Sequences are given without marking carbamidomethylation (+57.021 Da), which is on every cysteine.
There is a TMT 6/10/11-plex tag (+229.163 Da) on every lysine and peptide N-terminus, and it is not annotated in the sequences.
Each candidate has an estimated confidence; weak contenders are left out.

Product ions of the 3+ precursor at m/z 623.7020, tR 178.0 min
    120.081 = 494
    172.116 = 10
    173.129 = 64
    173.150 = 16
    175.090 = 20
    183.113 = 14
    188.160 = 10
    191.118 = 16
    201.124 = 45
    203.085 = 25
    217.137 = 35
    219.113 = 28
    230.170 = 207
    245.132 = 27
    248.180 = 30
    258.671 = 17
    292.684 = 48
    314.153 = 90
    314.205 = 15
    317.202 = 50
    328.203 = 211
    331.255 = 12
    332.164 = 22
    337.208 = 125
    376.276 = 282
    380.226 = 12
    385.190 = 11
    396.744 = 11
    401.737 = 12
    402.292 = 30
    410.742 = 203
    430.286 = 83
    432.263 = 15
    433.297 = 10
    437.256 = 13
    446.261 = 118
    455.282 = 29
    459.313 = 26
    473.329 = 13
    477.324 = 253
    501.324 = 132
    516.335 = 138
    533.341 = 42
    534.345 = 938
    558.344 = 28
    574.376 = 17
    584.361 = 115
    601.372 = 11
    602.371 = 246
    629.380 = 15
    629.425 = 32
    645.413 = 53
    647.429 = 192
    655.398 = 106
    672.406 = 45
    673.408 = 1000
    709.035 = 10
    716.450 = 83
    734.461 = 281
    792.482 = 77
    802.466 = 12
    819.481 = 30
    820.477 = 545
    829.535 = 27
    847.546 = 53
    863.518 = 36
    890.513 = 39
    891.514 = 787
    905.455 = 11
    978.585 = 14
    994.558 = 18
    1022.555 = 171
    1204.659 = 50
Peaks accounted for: 376.276 y1 +K, 477.324 y2 +T, 534.345 y3 +G, 647.429 y4 +L, 734.461 y5 +S, 847.546 y6 +L, 978.585 y7 +M, 317.202 b1 +S, 430.286 b2 +I, 501.324 b3 +A, 602.371 b4 +T, 673.408 b5 +A, 820.477 b6 +F, 891.514 b7 +A, 1022.555 b8 +M, 459.313 y2-18, 516.335 y3-18, 258.671 y3-18^2+, 716.450 y5-18, 829.535 y6-18, 584.361 b4-18, 655.398 b5-18, 802.466 b6-18, 1204.659 b10-18, 402.292 a2, 473.329 a3, 574.376 a4, 645.413 a5, 792.482 a6, 863.518 a7, 994.558 a8, 173.129 internal LS-28, 175.090 internal AM-28, 183.113 internal LS-18, 191.118 internal AF-28, 201.124 internal LS, 203.085 internal AM, 217.137 internal ML-28, 219.113 internal AF, 245.132 internal ML, 314.153 internal MLS-18, 314.205 internal LSL, 332.164 internal MLS, 120.081 Imm-F, 230.170 cleaved tag
Likeliest peptide: SIATAFAMLSLGTK
Conf.: near certain
Modifications: only the fixed ones | Formula: C79[13C]8H147N17[15N]2O23S | Calculated monoisotopic mass: 1868.0847 Da | Precursor error: -0.3 ppm | Bonds covered: 13 of 13 | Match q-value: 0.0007 | Protein: Alpha-1-antitrypsin (SERPINA1, P01009) | Taxon: Homo sapiens | Observed mass: 1868.084 Da | Specificity: one end was not made by the enzyme | Stretches of unproven order: none

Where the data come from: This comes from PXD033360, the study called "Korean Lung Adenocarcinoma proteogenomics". Sample organism: Homo sapiens. Sample details: material: lung tissue; clinical group: never-smoker lung adenocarcinoma without EGFR or ALK alteration; extract: tryptic peptides, high-pH reversed-phase fraction, global proteome; fraction: 17. The digesting enzyme was trypsin. Fragmentation was carried out by HCD, with Q Exactive as the instrument.